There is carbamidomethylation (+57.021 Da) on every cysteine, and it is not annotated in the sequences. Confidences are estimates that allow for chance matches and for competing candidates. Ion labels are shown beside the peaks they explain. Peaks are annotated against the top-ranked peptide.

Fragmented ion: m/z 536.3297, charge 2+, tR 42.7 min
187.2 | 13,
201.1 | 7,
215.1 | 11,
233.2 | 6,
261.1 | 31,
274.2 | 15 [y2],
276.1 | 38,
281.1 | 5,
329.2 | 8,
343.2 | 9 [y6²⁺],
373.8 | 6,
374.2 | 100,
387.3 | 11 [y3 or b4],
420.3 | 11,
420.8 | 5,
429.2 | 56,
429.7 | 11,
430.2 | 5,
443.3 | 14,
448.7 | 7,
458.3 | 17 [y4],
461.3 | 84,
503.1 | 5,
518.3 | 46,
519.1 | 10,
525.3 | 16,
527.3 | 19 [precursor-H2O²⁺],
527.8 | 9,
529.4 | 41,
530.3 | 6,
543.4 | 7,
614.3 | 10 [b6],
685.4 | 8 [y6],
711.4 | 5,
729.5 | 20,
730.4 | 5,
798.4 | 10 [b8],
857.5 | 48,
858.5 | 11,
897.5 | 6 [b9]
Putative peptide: STVVVQALVR [probable]
Theoretical neutral mass: 1070.6448 Da | Error: +0.0 ppm | Taxon: Mus musculus | Order not shown by the fragments: S1-V4, V5-Q6, A7-L8

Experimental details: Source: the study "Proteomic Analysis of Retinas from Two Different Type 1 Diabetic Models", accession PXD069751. The sample was obtained from Mus musculus. Conditions of this sample: material: retina. Enzyme used for proteolysis: trypsin. The instrument was Orbitrap Eclipse, and the fragmentation method was CID. Fragment m/z values are accurate only to about 0.5.